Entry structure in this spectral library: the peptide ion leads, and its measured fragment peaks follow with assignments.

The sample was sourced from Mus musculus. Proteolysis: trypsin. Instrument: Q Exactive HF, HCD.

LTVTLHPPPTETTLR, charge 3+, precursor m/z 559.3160
120.080; 0.082
129.102; 0.198
130.086; 0.126
136.075; 0.096
142.122; 0.143
143.117; 0.187
147.112; 0.202
159.091; 0.193
170.059; 0.098
171.112; 0.097
173.127; 0.127 internal TV-CO
175.118; 0.104 y1
187.143; 0.296 a2
197.127; 0.135 b2-H2O
201.122; 0.094 internal TV
215.138; 0.910 b2
243.132; 0.406
258.143; 0.093
275.169; 0.108
300.154; 0.206
352.196; 0.155 internal TLH
387.131; 0.145
388.254; 0.083
423.269; 0.106
451.265; 0.100 internal VTLH
457.749; 0.181 y8(2+)
459.291; 0.087
506.274; 0.237 y9(2+)
574.317; 0.111
574.804; 0.104 y10(2+)
703.360; 0.186 y6-NH3
731.402; 0.086 y13(2+)
781.928; 0.075 y14(2+)
817.441; 0.158 y7
820.479; 0.108
873.464; 0.541
914.490; 0.204 y8
1002.507; 0.123
1003.509; 0.158
1011.542; 1.000 y9
Reliability: 99%

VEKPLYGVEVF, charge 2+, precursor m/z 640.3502
120.080; 1.000 Imm-F
129.102; 0.598 internal GV-CO
130.049; 0.178
130.086; 0.104
136.075; 0.479 Imm-Y
143.117; 0.104
147.076; 0.301
147.112; 0.268
157.097; 0.111 internal GV
159.091; 0.106
166.085; 0.688 y1
173.128; 0.210
175.118; 0.195
183.148; 0.159 internal PL-CO
185.164; 0.128
197.128; 0.114
201.122; 0.558 a2
211.143; 0.128 internal PL
219.147; 0.183
229.117; 0.241 b2
240.133; 0.216 internal EK-H2O
258.108; 0.156
258.143; 0.538 internal EK
265.153; 0.246 y2
288.202; 0.159
294.180; 0.122
311.170; 0.119
343.232; 0.180
493.173; 0.119
530.296; 0.157 internal PLYGV
535.799; 0.159
567.287; 0.122
630.751; 0.125
631.254; 0.135
659.334; 0.228 internal PLYGVE
713.353; 0.334 y6
787.430; 0.446 b7
886.498; 0.268 b8
1015.541; 0.393 b9
1070.591; 0.208
Reliability: 99%

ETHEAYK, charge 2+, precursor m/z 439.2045
120.081; 0.088
129.102; 0.425 y1-H2O
130.086; 0.272 y1-NH3
131.081; 0.082
136.075; 0.309 Imm-Y
140.070; 0.058
143.117; 0.087
147.112; 0.334 y1
156.076; 0.081
159.076; 0.059
159.112; 0.055
175.118; 0.298
183.149; 0.075
185.092; 0.072
187.143; 1.000
210.024; 0.225
212.020; 0.157
215.138; 0.194
226.019; 0.078
228.014; 0.067
324.160; 0.173 y5(2+)
350.145; 0.110 b3-H2O
374.684; 0.057 y6(2+)
381.211; 0.080 y3
405.208; 0.068
430.199; 0.152 prec-H2O(2+)
431.231; 0.074
479.186; 0.139 b4-H2O
510.253; 0.088 y4
533.267; 0.178
550.223; 0.145 b5-H2O
561.303; 0.073
644.297; 0.106
647.308; 0.104 y5
662.308; 0.686
669.329; 0.115
676.326; 0.071
692.305; 0.061
775.394; 0.067
779.335; 0.089
Reliability: 99%

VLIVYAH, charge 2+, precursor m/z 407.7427
120.080; 0.634
129.102; 0.281
130.086; 0.140
136.075; 1.000 Imm-Y
147.112; 0.199
156.076; 0.852 y1
157.133; 0.133
165.054; 0.080
166.085; 0.604
169.133; 0.106
175.118; 0.167
182.080; 0.195
185.128; 0.090
185.164; 0.861 a2
196.144; 0.266
197.127; 0.369
199.180; 0.115
209.102; 0.069 y2-H2O
213.159; 0.487 b2
214.153; 0.339
215.138; 0.248
224.138; 0.252
225.122; 0.082
227.113; 0.423 y2
242.148; 0.152
243.132; 0.141
249.158; 0.203
276.154; 0.078
277.117; 0.134
288.202; 0.139
376.222; 0.096 internal IVY
389.217; 0.272
390.174; 0.324 y3
489.243; 0.220 y4
502.332; 0.069
537.265; 0.249
602.328; 0.220 y5
630.391; 0.126
650.350; 0.084
701.429; 0.081
Reliability: 98%